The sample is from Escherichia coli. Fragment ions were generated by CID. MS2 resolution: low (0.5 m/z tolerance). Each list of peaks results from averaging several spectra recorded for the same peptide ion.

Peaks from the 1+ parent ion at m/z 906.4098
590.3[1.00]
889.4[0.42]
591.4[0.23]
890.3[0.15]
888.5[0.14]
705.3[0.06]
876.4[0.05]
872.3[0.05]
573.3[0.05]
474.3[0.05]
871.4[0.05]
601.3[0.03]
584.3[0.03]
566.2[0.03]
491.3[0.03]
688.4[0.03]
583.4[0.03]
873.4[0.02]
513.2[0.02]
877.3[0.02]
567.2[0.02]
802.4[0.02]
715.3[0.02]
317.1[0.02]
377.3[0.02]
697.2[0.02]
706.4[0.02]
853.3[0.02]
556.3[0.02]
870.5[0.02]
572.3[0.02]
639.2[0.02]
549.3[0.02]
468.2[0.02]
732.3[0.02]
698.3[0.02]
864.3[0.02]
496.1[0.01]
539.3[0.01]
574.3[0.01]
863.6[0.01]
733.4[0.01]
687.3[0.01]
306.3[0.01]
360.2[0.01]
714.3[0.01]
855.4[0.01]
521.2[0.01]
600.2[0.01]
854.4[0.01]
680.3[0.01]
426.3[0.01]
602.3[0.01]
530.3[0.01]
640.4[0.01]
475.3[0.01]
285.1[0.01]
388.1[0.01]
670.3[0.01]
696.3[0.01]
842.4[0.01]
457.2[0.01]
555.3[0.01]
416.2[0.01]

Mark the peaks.
491.3 → y4
590.3 → y5 +V
705.3 → y6 +D
601.3 → b6
888.5 → p-H2O
889.4 → p-NH3
591.4 → y5 13C
602.3 → b6 13C
706.4 → y6 13C

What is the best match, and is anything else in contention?
SNDVNAMR
Assignment confidence: 99%
Also possible: none

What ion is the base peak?
m/z: 590.3 | Ion: y5 | Description: the last 5 residues (VNAMR), charge 1+

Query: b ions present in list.
b6.